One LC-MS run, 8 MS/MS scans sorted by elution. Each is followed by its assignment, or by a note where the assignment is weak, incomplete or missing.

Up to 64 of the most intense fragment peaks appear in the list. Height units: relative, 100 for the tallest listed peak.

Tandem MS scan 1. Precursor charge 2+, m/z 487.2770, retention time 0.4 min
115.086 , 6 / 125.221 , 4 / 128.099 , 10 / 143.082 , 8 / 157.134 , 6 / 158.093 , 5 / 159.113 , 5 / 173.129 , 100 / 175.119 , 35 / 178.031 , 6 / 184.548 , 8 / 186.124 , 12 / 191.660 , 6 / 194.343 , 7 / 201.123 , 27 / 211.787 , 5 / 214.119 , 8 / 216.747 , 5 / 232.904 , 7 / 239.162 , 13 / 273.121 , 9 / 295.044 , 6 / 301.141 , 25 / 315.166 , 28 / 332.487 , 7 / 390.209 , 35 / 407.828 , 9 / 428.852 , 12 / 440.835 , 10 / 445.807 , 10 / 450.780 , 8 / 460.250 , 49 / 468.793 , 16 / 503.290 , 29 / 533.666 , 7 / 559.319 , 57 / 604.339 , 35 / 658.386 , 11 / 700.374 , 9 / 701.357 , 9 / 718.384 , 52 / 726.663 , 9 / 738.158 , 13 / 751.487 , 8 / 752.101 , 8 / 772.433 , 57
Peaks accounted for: y1-NH3 (158.093); a2 (173.129); y1 (175.119); internal-NV-CO (186.124); b2 (201.123); internal-NV (214.119); y2-NH3 (273.121); b3 (315.166); y4 (460.250); y5 (559.319); y6 (658.386); y7 (772.433)
Peptide call: SINVVGIDR selected as M+1
Confidence: 99%

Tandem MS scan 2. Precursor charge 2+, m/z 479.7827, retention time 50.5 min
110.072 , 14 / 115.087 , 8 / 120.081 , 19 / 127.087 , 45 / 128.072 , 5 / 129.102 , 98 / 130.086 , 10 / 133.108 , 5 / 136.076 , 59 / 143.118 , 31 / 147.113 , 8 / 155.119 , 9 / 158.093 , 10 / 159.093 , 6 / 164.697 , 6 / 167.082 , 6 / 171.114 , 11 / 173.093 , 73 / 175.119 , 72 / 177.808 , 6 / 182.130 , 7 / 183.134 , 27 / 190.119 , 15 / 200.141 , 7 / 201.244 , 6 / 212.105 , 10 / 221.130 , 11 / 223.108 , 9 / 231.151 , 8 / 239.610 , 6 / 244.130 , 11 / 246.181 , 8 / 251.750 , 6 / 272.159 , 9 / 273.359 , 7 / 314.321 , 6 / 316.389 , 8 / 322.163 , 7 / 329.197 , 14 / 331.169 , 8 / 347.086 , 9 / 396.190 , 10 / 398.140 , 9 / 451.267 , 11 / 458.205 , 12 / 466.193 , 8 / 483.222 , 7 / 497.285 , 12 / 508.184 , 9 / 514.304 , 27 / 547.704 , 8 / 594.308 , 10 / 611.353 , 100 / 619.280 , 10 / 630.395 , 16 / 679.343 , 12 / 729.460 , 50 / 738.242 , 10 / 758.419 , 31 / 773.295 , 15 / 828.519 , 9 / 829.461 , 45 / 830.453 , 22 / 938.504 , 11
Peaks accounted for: immonium F (120.081); y1-NH3 (158.093); y1 (175.119); b2-H2O (182.130); b2 (200.141); b3-H2O (329.197); y4 (514.304); y5 (611.353); y6 (758.419); y7 (829.461)
Peptide call: KAFPPLER selected as M+1
Confidence: 99%

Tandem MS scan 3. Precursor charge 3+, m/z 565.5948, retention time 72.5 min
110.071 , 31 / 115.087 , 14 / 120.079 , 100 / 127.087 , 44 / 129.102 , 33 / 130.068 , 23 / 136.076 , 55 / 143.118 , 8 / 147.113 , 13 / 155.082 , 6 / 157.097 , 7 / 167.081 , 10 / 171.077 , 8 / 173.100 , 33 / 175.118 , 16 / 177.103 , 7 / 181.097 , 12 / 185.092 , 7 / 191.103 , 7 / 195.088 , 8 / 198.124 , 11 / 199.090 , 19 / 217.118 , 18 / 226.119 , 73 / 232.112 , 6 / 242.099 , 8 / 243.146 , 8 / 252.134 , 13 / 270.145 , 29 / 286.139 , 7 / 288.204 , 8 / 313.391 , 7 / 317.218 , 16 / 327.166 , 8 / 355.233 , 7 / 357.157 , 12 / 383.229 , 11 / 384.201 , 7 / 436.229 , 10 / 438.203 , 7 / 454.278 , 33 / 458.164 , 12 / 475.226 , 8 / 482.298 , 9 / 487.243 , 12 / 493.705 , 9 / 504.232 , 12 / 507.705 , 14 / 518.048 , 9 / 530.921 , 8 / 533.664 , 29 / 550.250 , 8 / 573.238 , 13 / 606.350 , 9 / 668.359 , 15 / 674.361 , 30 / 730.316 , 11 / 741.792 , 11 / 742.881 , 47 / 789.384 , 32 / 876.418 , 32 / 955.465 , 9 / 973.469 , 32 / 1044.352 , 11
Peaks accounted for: immonium H (110.071); immonium F (120.079); y1-H2O (129.102); immonium Y (136.076); y1 (147.113); y3 (317.218); internal-PQM (357.157); y4 (454.278); y9 2+ (487.243); b4 (504.232); b5-H2O (573.238); y6 (674.361); y7 (789.384); y8 (876.418); y9-H2O (955.465); y9 (973.469)
Peptide call: FPQMSEPSDGYHGLK selected as M+2
Confidence: 99%

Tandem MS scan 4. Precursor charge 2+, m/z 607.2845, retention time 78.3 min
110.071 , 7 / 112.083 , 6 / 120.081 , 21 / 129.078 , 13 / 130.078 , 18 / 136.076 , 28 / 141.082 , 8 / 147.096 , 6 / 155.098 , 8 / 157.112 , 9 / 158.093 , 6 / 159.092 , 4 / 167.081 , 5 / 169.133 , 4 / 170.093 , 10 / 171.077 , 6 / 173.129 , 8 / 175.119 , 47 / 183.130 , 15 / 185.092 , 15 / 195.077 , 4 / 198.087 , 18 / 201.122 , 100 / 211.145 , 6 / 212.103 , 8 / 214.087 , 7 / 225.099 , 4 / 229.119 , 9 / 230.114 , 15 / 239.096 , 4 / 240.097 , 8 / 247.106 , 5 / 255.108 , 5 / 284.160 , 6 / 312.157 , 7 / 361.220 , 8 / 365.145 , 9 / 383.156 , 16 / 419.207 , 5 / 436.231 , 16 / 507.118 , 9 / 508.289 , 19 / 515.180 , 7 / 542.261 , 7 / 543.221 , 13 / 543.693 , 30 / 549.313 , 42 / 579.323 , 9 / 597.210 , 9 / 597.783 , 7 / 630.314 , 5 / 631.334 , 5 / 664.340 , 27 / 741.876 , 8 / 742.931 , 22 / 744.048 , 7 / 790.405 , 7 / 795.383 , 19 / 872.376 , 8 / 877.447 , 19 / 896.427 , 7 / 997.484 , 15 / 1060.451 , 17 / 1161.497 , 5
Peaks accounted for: immonium F (120.081); y1-NH3 (158.093); y1 (175.119); b2-H2O (198.087); y3-NH3 (419.207); y3 (436.231); y4 (549.313); precursor-H2O 2+ (597.783); y5 (664.340); y6 (795.383); y7 (896.427); y8 (997.484)
Peptide call: QSTTMDLFNR selected as M+1
Confidence: 90%

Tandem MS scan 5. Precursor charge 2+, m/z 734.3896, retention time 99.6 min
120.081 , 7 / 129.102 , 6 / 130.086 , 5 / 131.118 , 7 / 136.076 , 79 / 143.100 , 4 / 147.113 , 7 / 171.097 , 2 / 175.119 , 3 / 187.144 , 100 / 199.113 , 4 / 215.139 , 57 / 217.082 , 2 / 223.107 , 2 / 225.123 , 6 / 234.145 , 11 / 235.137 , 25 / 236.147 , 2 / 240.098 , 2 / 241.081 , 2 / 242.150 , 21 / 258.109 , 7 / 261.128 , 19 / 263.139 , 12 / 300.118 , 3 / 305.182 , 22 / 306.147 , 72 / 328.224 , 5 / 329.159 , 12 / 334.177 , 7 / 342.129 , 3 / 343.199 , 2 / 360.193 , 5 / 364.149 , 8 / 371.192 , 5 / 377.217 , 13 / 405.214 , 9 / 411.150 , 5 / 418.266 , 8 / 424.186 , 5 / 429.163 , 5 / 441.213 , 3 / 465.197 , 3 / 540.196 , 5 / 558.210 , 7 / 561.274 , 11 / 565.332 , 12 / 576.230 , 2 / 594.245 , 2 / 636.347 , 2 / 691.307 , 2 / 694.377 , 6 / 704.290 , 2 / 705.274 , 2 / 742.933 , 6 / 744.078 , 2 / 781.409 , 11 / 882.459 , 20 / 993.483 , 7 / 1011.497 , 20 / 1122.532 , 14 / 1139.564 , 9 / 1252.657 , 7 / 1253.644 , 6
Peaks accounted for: immonium F (120.081); y1-H2O (129.102); y1-NH3 (130.086); y1 (147.113); a2 (187.144); b2 (215.139); internal-SE (217.082); y2 (234.145); internal-QE-H2O (240.098); internal-IQ (242.150); internal-QE (258.109); y3 (305.182); b3 (328.224); internal-SEF (364.149); internal-IQE (371.192); y4 (418.266); internal-TSEF (465.197); y10-H2O 2+ (561.274); y5 (565.332); y6 (694.377); y7 (781.409); y8 (882.459); y9-H2O (993.483); y9 (1011.497); y10-NH3 (1122.532); y10 (1139.564)
Peptide call: TIIQETSEFIASK selected as M+1
Confidence: 99%

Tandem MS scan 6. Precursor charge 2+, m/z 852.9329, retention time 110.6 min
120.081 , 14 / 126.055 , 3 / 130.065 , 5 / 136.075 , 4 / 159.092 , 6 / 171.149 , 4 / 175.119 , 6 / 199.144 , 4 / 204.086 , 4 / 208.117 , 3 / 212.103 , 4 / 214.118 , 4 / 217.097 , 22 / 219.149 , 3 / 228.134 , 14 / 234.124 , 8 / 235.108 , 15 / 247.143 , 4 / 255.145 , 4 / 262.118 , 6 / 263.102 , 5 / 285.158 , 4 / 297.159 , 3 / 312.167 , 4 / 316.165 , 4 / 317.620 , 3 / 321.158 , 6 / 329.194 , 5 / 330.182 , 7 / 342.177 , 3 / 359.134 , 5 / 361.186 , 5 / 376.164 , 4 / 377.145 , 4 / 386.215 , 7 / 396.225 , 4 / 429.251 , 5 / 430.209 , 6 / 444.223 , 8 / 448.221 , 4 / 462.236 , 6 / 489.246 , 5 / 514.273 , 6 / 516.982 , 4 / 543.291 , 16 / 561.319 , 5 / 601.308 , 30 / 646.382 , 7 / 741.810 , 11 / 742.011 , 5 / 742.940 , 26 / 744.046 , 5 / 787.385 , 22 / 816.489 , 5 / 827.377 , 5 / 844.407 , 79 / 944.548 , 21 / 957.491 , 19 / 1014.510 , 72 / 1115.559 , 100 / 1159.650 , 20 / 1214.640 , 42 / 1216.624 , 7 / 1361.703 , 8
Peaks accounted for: immonium F (120.081); immonium W (159.092); y1 (175.119); internal-GGP (212.103); internal-FV-CO (219.149); b3 (228.134); internal-NF-CO (234.124); internal-FV (247.143); y2-NH3 (255.145); internal-NF (262.118); internal-GIN (285.158); y3-NH3 (312.167); y3 (329.194); b4 (342.177); internal-NFV (361.186); y4 (386.215); internal-LGWS (444.223); internal-NFVT (462.236); b5 (489.246); y5 (514.273); y6 (601.308); y7 (787.385); y8-NH3 (827.377); y8 (844.407); y9 (957.491); y10 (1014.510); y11 (1115.559); y12 (1214.640); y13 (1361.703)
Peptide call: GGINFVTGLGWSQGGPR selected as M+2
Confidence: 90%

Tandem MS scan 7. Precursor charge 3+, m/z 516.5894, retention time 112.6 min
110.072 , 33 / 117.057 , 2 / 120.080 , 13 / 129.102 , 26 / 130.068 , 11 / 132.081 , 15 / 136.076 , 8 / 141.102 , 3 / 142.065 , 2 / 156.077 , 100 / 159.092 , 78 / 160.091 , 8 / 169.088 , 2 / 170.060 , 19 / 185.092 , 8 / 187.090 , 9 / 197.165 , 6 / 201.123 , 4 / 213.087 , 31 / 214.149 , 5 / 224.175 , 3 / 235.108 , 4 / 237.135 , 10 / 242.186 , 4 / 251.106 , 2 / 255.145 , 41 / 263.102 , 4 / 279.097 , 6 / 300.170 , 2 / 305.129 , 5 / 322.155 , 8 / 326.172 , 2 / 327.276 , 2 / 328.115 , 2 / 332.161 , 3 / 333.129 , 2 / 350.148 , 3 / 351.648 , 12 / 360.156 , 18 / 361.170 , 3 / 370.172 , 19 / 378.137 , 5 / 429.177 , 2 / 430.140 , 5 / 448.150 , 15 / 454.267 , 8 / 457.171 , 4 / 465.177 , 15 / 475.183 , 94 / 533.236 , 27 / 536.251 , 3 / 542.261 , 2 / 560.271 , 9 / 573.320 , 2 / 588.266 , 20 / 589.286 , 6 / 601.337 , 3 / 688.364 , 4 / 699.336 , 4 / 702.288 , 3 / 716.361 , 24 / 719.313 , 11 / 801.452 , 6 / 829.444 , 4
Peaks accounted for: immonium H (110.072); immonium F (120.080); immonium Y (136.076); y1 (156.077); immonium W (159.092); internal-PD-CO (185.092); internal-PD (213.087); b2-H2O (224.175); internal-DF-CO (235.108); y2-H2O (237.135); b2 (242.186); y2 (255.145); internal-DF (263.102); internal-YD (279.097); internal-IW (300.170); internal-WY-CO (322.155); internal-LPD (326.172); internal-WY (350.148); internal-PDF (360.156); y3 (370.172); b4 (454.267); internal-WYD (465.177); internal-PDFD (475.183); y4 (533.236); internal-PDFDI (588.266); b5 (601.337); a6 (688.364); b6-NH3 (699.336); b6 (716.361); y5 (719.313); a7 (801.452); b7 (829.444)
Peptide call: KLPDFDIWYDVH
Confidence: 99%

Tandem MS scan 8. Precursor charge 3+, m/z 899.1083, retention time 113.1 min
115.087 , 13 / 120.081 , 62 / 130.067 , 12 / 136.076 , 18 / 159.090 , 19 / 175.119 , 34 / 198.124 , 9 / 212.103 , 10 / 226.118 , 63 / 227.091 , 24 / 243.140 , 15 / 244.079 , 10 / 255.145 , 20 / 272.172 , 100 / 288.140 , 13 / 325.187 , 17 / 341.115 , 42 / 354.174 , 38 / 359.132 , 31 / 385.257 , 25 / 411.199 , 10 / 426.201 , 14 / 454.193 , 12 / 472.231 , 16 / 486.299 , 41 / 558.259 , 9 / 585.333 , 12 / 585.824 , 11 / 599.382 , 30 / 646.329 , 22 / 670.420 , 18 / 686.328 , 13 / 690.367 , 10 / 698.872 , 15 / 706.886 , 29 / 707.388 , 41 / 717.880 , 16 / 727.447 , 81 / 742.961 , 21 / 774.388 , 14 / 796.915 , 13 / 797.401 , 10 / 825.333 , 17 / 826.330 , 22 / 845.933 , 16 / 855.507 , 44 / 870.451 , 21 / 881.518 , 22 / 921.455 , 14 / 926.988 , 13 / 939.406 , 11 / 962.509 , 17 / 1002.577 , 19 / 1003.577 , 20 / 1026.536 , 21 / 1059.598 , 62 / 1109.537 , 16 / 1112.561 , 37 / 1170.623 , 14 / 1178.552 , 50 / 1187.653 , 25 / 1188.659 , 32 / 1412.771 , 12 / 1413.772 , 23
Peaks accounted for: nothing assigned
Peptide call: no peptide assigned

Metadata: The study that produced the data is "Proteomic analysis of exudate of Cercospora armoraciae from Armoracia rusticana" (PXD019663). The origin of the sample is Cercospora armoraciae. Exudate collected after 20 days on PDA; cold acetone precipitation, urea/SDS solubilisation, DTT/iodoacetamide, filter-aided trypsin digestion; nano-LC C18 120 min gradient on Q Exactive, data-dependent HCD MS/MS, label-free. Experimental condition: material: hyphal exudate droplets; medium: potato dextrose agar; time: 20 days growth. Enzyme used for proteolysis: trypsin. MS/MS acquired on Orbitrap Fusion Lumos.